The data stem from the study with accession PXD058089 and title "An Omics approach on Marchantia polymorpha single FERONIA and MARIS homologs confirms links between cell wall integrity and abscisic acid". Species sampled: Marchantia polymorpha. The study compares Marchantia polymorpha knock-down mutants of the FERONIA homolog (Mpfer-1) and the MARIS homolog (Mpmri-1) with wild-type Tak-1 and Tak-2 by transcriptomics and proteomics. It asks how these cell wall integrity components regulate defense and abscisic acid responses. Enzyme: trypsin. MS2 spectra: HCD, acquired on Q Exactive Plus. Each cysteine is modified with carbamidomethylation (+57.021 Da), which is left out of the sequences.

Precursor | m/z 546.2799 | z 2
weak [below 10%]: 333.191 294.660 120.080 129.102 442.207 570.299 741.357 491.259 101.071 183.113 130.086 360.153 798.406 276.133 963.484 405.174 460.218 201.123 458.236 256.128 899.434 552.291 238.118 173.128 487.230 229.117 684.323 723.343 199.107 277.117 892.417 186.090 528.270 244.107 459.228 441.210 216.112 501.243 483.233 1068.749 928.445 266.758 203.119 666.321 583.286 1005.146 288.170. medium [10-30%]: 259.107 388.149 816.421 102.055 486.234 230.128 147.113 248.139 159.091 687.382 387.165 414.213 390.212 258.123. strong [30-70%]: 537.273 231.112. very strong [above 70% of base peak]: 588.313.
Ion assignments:
* 147.113 = y1 +K
* 333.191 = y2 +W
* 390.212 = y3 +G
* 491.259 = y4 +T
* 588.313 = y5 +P
* 294.660 = y5^2
* 687.382 = y6 +V
* 816.421 = y7 +E
* 963.484 = y8 +F
* 276.133 = b2 +QF
* 405.174 = b3 +E
* 129.102 = y1-18
* 130.086 = y1-17
* 570.299 = y5-18
* 798.406 = y7-18
* 258.123 = b2-18
* 259.107 = b2-17
* 387.165 = b3-18
* 388.149 = b3-17
* 486.234 = b4-18
* 583.286 = b5-18
* 741.357 = b7-18
* 101.071 = a1
* 248.139 = a2
* 537.273 = precursor-18^2
* 199.107 = internal-PT
* 201.123 = internal-EV-28
* 216.112 = internal-GW-28
* 229.117 = internal-EV
* 238.118 = internal-PTG-18
* 244.107 = internal-GW
* 256.128 = internal-PTG
* 277.117 = internal-FE
* 442.207 = internal-PTGW
* 102.055 = immonium E
* 120.080 = immonium F
* 159.091 = immonium W
Peptide: QFEVPTGWK - 99%
Molecular formula: C52H74N12O14 | Theoretical neutral mass: 1090.5447 Da | Explained intensity: 80% | Observed mass: 1090.545 Da | Order taken from the database: none